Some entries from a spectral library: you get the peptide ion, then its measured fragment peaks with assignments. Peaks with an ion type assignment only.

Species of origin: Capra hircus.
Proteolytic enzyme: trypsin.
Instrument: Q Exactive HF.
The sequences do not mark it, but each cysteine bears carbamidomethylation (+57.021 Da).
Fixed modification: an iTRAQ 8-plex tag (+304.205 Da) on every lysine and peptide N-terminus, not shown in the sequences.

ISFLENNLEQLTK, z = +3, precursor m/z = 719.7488
101.07	24	Imm-Q
102.06	22	Imm-E
243.13	21	internal-LE
276.68	14	y2++
305.21	31	cleaved tag
390.30	23	a1
418.29	100	b1
451.32	61	y1
487.31	22	b2-H2O
505.32	51	b2
552.36	98	y2
624.40	17	a3
634.38	25	b3-H2O
652.40	82	b3
665.44	30	y3
765.48	59	b4
776.47	16	y4-NH3
793.50	15	y4
894.52	54	b5
922.54	14	y5
1008.55	26	b6
1105.59	16	b7-NH3
1122.61	62	b7
How sure: confident

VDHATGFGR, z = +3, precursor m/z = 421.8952
110.07	100	Imm-H
112.09	3	Imm-R-NH3
158.09	7	y1-NH3
159.08	1	internal-TG
173.09	2	internal-AT
175.12	7	y1
177.10	3	internal-GF-CO
181.11	2	internal-HA-CO
205.10	2	internal-GF
209.10	3	internal-HA
215.11	7	y2-NH3
225.10	4	internal-DH-CO
232.14	2	y2
253.09	4	internal-DH
305.21	4	cleaved tag
319.68	4	b3-H2O++
328.69	11	b3++
362.18	3	y3-NH3
376.28	3	a1
379.21	2	y3
404.28	13	b1
419.20	2	y4-NH3
436.23	9	y4
519.30	44	b2
537.28	19	y5
590.30	4	y6-H2O
591.29	1	y6-NH3
608.32	17	y6
745.37	2	y7
How sure: confident

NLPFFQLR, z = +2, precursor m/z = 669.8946
101.07	12	Imm-Q
158.09	21	y1-NH3
175.12	52	y1
217.13	14	internal-PF-CO
245.13	31	internal-PF
271.18	9	y2-NH3
276.14	11	internal-FQ
288.20	9	y2
305.21	7	cleaved tag
391.26	14	a1
392.20	15	internal-PFF
419.25	100	b1
423.20	7	internal-FFQ
504.34	22	a2
520.25	30	internal-PFFQ
532.33	36	b2
563.33	13	y4
633.34	13	internal-PFFQL
710.39	10	y5
776.45	15	b4
790.43	18	y6-NH3
807.45	86	y6
920.54	22	y7
923.53	7	b5
1034.58	85	b6-NH3
How sure: confident

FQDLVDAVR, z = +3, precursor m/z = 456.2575
101.07	44	Imm-Q
112.09	5	Imm-R-NH3
143.12	12	internal-AV-CO
158.09	19	y1-NH3
159.08	8	internal-DA-CO
171.11	10	internal-AV
175.12	83	y1
187.07	17	internal-DA
187.11	5	internal-VD-CO
201.12	19	internal-DL-CO
215.10	16	internal-VD
229.12	8	internal-DL
244.09	15	internal-QD
257.16	19	y2-NH3
274.19	9	y2
286.14	21	internal-VDA
345.22	100	y3
424.28	23	a1
443.22	14	y4-NH3
452.28	74	b1
460.25	97	y4
559.32	69	y5
580.34	17	b2
672.40	19	y6
695.36	88	b3
787.43	22	y7
808.46	4	b4
898.47	5	y8-NH3
How sure: confident